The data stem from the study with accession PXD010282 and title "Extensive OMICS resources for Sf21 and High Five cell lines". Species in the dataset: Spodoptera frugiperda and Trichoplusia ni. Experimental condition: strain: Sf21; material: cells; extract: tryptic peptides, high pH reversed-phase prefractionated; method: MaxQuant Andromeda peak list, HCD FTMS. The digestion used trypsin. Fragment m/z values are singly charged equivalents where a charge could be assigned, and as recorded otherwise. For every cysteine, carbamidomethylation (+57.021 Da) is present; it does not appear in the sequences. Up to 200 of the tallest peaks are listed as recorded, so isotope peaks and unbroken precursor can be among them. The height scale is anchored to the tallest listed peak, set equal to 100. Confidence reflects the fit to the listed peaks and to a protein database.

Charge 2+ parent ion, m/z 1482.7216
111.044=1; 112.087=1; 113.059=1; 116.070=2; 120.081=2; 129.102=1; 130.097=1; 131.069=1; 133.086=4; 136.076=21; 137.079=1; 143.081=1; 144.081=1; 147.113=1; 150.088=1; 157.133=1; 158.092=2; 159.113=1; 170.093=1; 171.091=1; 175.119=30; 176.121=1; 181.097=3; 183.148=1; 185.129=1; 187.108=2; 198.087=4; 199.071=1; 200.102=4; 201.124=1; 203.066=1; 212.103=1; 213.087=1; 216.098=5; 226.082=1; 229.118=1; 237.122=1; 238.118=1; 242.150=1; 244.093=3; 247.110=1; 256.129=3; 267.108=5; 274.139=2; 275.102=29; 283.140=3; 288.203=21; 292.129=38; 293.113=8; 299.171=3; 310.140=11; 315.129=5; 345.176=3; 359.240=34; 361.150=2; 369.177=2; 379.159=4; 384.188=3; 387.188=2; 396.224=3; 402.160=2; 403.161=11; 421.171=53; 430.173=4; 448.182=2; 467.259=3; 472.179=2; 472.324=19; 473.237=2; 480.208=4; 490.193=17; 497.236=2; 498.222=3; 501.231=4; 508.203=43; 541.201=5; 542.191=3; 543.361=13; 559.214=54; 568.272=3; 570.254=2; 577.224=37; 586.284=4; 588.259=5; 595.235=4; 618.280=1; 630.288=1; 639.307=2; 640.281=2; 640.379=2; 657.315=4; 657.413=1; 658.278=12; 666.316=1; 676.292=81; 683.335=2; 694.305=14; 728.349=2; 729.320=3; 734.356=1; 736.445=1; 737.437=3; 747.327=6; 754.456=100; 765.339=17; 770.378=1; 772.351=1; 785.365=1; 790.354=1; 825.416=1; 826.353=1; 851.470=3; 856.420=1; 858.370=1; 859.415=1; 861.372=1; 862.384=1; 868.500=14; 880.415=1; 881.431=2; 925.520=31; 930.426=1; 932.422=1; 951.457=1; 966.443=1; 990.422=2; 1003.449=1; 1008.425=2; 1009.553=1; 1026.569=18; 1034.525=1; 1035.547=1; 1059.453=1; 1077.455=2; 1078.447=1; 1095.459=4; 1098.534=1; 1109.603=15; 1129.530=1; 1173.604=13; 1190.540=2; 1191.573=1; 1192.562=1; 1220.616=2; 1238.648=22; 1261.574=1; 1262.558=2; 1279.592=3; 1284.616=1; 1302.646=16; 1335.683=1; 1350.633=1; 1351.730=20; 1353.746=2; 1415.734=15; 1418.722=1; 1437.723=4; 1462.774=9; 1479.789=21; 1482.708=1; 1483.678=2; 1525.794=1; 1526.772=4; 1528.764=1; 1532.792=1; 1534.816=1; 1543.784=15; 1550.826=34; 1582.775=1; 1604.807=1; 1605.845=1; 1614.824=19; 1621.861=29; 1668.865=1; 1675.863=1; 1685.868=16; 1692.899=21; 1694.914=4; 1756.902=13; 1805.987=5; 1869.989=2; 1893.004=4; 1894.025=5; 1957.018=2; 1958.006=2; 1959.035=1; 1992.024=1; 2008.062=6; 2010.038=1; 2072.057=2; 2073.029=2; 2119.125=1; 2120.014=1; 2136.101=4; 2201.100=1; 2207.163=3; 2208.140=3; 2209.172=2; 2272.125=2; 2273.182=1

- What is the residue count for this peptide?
  28 residues.

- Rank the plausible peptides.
  [Acetyl]-SYQSSVAQDSLAAAQLEM[Oxidation]TGNPNALALR
Posterior probability: 99%

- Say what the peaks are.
  R-17 immonium = 112.087 | Y immonium = 136.076 | Y immonium M+1 = 137.079 | internal AA = 143.081 | internal LA-28 = 157.133 | y1-17 = 158.092 | internal SV-28 = 159.113 | y1 = 175.119 | y1 M+1 = 176.121 | internal LA = 185.129 | internal SV = 187.108 | internal QS-18 = 198.087 | internal AQ = 200.102 | internal SL = 201.124 | internal DS = 203.066 | internal NP = 212.103 | internal QS = 216.098 | internal QL = 242.150 | internal QD = 244.093 | internal SSV-18 = 256.129 | internal SSV = 274.139 | b2-18 = 275.102 | internal PNA = 283.140 | y2 = 288.203 | internal YQ = 292.129 | b2 = 293.113 | internal VAQ = 299.171 | internal AQD = 315.129 | internal SSVA = 345.176 | y3 = 359.240 | internal YQS-18 = 361.150 | internal YQS = 379.159 | internal DSLA = 387.188 | internal PNAL = 396.224 | internal AQDS = 402.160 | b3-18 = 403.161 | b3 = 421.171 | internal PNALA = 467.259 | y4 = 472.324 | a4 = 480.208 | b4-18 = 490.193 | b4 = 508.203 | y5 = 543.361 | b5-18 = 577.224 | b5 = 595.235 | y6-17 = 640.379 | b6-18 = 676.292 | b6 = 694.305 | y7-17 = 737.437 | b7-18 = 747.327 | y7 = 754.456 | b7 = 765.339 | y8-17 = 851.470 | y8 = 868.500 | y9 = 925.520 | b9-18 = 990.422 | b9 = 1008.425 | y10 = 1026.569 | b10-18 = 1077.455 | b10 = 1095.459 | y11-64 = 1109.603 | y11 = 1173.604 | b11-18 = 1190.540 | y24-17^2 = 1220.616 | y12-64 = 1238.648 | b12-18 = 1261.574 | b12-17 = 1262.558 | y12 = 1302.646 | y13-64 = 1351.730 | y13 = 1415.734 | y14-64 = 1479.789 | y14-17 = 1526.772 | y14 = 1543.784 | y15-64 = 1550.826 | y15 = 1614.824 | y16-64 = 1621.861 | y16 = 1685.868 | y17-64 = 1692.899 | y17 = 1756.902 | y18-64 = 1805.987 | y18 = 1869.989 | y19 = 1957.018 | y19 M+1 = 1958.006 | y20 = 2072.057 | y21-64 = 2136.101

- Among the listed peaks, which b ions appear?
  b2, b3, b4, b5, b6, b7, b9 and b10.

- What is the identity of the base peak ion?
  You are looking at y7 at m/z 754.456, which corresponds to the last 7 residues (PNALALR), charge 1+.

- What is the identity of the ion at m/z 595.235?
  Identity of m/z 595.235: b5 - the first 5 residues (SYQSS), charge 1+.

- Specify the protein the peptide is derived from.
  Inactive selenide, water dikinase-like protein (LOC118266429, A0A2H1V151, Spodoptera frugiperda), residues 2 to 29 (not unique: other genes encoding it, 1).